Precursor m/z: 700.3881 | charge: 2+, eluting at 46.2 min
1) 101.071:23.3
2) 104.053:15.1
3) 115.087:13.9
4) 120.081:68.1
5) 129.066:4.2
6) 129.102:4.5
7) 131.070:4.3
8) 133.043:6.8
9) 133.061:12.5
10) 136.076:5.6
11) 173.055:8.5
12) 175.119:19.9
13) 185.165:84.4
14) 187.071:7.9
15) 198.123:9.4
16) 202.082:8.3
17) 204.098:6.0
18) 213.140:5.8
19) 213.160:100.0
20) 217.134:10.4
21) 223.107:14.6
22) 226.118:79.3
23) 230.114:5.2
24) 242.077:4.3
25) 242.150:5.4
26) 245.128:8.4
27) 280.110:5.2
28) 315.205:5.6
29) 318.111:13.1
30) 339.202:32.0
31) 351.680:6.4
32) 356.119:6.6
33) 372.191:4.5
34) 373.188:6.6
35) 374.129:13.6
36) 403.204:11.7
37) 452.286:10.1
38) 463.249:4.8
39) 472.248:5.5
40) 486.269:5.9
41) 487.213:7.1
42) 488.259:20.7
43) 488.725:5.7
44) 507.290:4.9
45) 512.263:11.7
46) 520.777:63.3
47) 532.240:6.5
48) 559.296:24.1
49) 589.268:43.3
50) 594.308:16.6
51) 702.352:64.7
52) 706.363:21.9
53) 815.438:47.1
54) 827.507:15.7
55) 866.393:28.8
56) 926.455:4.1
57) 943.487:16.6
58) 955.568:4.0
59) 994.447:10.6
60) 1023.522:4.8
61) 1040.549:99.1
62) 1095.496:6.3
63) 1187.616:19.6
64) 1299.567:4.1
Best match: IVFPQILGENNR
Confidence: 99%
Mods: none
Calculated monoisotopic mass: 1398.7619 Da
Precursor error: -0.2 ppm
Bond coverage: 8 of 11
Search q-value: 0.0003
Observed mass: 1398.762 Da
Order not shown by the fragments: I1-V2, G8-E9
Ion assignments: immonium Q (101.071), immonium F (120.081), y1 (175.119), a2 (185.165), internal GE (187.071), internal PQ-CO (198.123), b2 (213.160), internal FP-CO (217.134), internal PQ (226.118), internal QI (242.150), internal FP (245.128), internal PQI (339.202), y6²⁺ (351.680), internal FPQ (373.188), y3 (403.204), internal PQIL (452.286), y8-H2O²⁺ (463.249), y8²⁺ (472.248), internal FPQI (486.269), y9-NH3²⁺ (512.263), y9²⁺ (520.777), y5 (589.268), y10²⁺ (594.308), y6 (702.352), y7 (815.438), y8 (943.487), y9-NH3 (1023.522), y9 (1040.549), y10 (1187.616)

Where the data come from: The peptides result from digestion with trypsin. Acquisition details: instrument Q Exactive HF, fragmentation HCD.